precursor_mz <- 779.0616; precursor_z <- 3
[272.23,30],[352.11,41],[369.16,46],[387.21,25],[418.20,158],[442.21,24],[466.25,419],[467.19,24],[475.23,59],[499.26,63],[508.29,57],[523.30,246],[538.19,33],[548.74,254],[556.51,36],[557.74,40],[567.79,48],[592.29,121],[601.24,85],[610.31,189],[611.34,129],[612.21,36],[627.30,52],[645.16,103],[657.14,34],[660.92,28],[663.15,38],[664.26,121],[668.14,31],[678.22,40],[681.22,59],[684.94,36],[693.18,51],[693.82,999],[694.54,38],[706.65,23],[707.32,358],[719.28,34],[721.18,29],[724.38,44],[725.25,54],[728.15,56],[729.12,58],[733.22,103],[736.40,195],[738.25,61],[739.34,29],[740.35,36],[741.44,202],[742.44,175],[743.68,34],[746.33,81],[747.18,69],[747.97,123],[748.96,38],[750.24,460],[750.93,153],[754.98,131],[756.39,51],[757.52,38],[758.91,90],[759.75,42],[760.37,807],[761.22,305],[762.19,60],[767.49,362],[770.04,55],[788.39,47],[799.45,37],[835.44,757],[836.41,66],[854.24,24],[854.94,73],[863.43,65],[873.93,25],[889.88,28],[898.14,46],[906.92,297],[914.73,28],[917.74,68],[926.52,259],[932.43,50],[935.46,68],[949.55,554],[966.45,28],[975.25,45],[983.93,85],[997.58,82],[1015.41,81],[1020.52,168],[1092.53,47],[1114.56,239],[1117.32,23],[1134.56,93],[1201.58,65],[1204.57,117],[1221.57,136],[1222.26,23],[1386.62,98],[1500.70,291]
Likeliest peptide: [TMT6plex]-TC[Carbamidomethyl]TPAPGTVSNANPQSGPPPR
ID confidence: 0.99
Mods: a TMT 6/10/11-plex tag on the N-terminus and carbamidomethylation on C2 | Monoisotopic mass: 2334.1589 Da | Precursor error: +1.7 ppm | Matched intensity: 58% | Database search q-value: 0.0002 | Observed mass: 2334.163 Da | Order not fixed by the main ion series: T1-A5, P6-T8, P20-R21
Peak labels: 272.23 -> y2 +PR; 369.16 -> y3 +P; 466.25 -> y4 +P; 523.30 -> y5 +G; 610.31 -> y6 +S; 835.44 -> y8 +PQ; 418.20 -> y8(2+); 949.55 -> y9 +N; 475.23 -> y9(2+); 1020.52 -> y10 +A; 1134.56 -> y11 +N; 567.79 -> y11(2+); 1221.57 -> y12 +S; 660.92 -> y13(2+) +V; 788.39 -> y16(2+) +PGT; 760.37 -> b5; 1015.41 -> b8 +PGT; 1114.56 -> b9 +V; 1201.58 -> b10 +S; 601.24 -> b10(2+); 1386.62 -> b12 +NA; 693.82 -> b12(2+); 1500.70 -> b13 +N; 750.93 -> b13(2+); 799.45 -> b14(2+) +P; 906.92 -> b16(2+) +QS; 935.46 -> b17(2+) +G; 983.93 -> b18(2+) +P; 932.43 -> y9-NH3; 1204.57 -> y12-NH3; 926.52 -> b17-H2O(2+); 467.19 -> y4 iso1; 761.22 -> b5 iso1; 836.41 -> y8 iso1

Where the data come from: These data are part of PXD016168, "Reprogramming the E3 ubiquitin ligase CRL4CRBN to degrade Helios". The material is from Homo sapiens. Conditions of this sample: run type: fraction series; strain: Jurkat; material: cells; health: T-cell acute lymphoblastic leukemia cell line; time: 4 hours; tmt channels: vehicle (DMSO) x3, ALV1 1 µM, ALV2 1 µM; fraction: 4. Proteins were subjected to digestion with trypsin. Instrument and fragmentation method: Orbitrap Fusion Lumos, CID. Expect fragment mass errors of up to 0.5 m/z.